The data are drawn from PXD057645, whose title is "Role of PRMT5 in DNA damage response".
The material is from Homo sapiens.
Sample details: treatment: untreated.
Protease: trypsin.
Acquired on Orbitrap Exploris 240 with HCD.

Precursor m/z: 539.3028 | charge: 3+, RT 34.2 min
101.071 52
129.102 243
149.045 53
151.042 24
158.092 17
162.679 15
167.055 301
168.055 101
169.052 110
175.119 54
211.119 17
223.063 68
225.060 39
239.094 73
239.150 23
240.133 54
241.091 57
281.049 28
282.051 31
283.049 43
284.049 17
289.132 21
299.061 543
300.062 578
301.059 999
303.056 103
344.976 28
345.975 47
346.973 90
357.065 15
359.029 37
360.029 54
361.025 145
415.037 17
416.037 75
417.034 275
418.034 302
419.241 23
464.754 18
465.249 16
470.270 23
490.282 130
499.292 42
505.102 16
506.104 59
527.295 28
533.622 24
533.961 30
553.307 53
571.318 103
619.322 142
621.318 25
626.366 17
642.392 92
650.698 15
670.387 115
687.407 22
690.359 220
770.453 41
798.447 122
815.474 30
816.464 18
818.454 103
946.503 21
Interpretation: ARELTVQKAEALMR [near certain, 99%]
Modifications: none
Calculated mass: 1614.8876 Da
Precursor error: -0.6 ppm
Intensity explained: 23%
Bonds covered: 9 of 13
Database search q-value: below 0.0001
Protein: Protein cholesin (CHLSN, Q9BRJ6)
Protein's organism: Homo sapiens
Measured neutral mass: 1614.887 Da
Stretches of unproven order: A1-L4, L12-M13
Labelled peaks:
101.071 → imm. Q
158.092 → y1-NH3
175.119 → y1
211.119 → b2-NH3
289.132 → y2-NH3
419.241 → y3
464.754 → y8-H2O(2+)
465.249 → y8-NH3(2+)
470.270 → b4
490.282 → y4
499.292 → b9(2+)
533.622 → prec-NH3(3+)
533.961 → prec-NH3(3+) isotope
553.307 → b5-H2O
571.318 → b5
619.322 → y5
642.392 → a6
670.387 → b6
690.359 → y6
770.453 → a7
798.447 → b7
818.454 → y7
946.503 → y8